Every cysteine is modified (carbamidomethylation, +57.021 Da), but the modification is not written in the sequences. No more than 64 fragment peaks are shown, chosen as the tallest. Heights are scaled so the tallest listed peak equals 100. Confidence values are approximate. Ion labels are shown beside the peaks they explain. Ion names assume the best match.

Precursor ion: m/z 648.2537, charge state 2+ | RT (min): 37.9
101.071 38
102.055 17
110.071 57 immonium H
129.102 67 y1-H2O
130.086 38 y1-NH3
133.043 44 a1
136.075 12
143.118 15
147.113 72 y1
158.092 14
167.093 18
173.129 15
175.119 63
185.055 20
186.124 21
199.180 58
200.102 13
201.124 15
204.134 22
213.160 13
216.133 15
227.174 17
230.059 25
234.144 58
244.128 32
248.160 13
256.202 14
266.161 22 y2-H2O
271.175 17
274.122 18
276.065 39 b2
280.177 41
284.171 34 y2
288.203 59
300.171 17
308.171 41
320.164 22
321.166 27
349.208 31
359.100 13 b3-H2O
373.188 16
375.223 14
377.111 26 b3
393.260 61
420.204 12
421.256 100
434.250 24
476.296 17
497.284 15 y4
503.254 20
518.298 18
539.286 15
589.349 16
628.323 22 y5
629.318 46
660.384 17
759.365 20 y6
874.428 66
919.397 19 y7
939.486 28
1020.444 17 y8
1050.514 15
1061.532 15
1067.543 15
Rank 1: CDTCMMNVHK (prob. 99%)
Chemical formula: C49H82N16O17S4 | Matched intensity: 28% | Bond coverage: 7 of 9 | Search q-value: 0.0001 | Source protein: Protein kinase C beta type (Prkcb, P68404) | Residues: 132-141 | Measured neutral mass: 1294.493 Da

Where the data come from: The sample material stems from Mus musculus. The sample: genotype: wild type. For digestion, trypsin was used. Run on Q Exactive Plus, fragmented with HCD.